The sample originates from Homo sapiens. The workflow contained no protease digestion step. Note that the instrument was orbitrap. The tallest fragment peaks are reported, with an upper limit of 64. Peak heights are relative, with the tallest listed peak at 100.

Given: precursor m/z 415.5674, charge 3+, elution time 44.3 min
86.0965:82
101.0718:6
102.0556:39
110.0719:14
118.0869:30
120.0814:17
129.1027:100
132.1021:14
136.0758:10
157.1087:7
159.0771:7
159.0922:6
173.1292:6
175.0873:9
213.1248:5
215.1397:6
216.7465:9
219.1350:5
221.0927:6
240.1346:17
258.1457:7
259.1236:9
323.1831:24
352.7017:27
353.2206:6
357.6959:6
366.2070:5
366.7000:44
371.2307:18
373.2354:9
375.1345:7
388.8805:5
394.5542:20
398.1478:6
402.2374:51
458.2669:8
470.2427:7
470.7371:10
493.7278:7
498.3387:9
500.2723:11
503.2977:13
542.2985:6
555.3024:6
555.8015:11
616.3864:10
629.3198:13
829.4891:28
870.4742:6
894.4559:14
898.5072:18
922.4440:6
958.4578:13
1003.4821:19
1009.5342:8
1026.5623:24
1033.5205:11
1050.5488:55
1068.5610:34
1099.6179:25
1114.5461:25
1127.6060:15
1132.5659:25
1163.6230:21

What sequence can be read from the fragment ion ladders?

Precursor at m/z 415.5674 and 3+, hence neutral mass 1243.680 Da.

With water plus a proton (19.018) as the starting point, the y ladder from the C-terminus reads:
y1 118.0869: +99.0691 = V
y2 219.1350: +101.0481 = T
y4 503.2977: +284.1627 = a gap (could be Q + R, in either order)
y5 616.3864: +113.0887 = L/I
Subtract the last y ion from the whole peptide (MH+): 628.30 = unidentified residues

Reading the b ions from the N-terminus, with a proton (1.007) as the start:
b2 258.1457: +257.1384 = a gap (could be E + K, or R + T, in either order)
b3 371.2307: +113.0850 = L/I
b4 500.2723: +129.0416 = E
b5 629.3198: +129.0475 = E
b7 898.5072: +269.1874 = a gap (could be L/I + R, in either order)
b8 1026.5623: +128.0551 = Q
b9 1127.6060: +101.0437 = T
From the end of the b ladder to the whole peptide (MH+, less water): 99.07 = V

Given the precursor mass, the b ion at 898.5072 and the y ion at 503.2977 break bonds that are 156.11 apart: R

These steps get as far as (257.1384 Da)LEELRQTV, leaving the gaps open. L = Leu or Ile.

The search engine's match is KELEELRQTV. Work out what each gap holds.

- KE: calculated 257.138, observed 257.1384
The whole peptide comes to 1243.677 Da, against 1243.680 measured.

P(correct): 99%
Assignments:
86.0965,imm L/I
101.0718,imm Q
102.0556,imm E
118.0869,y1
219.1350,y2
240.1346,b2-H2O
258.1457,b2
353.2206,b3-H2O
371.2307,b3
500.2723,b4
503.2977,y4
555.3024,b9-H2O++
555.8015,b9-NH3++
616.3864,y5
629.3198,b5
898.5072,b7
1009.5342,b8-NH3
1026.5623,b8
1099.6179,a9
1127.6060,b9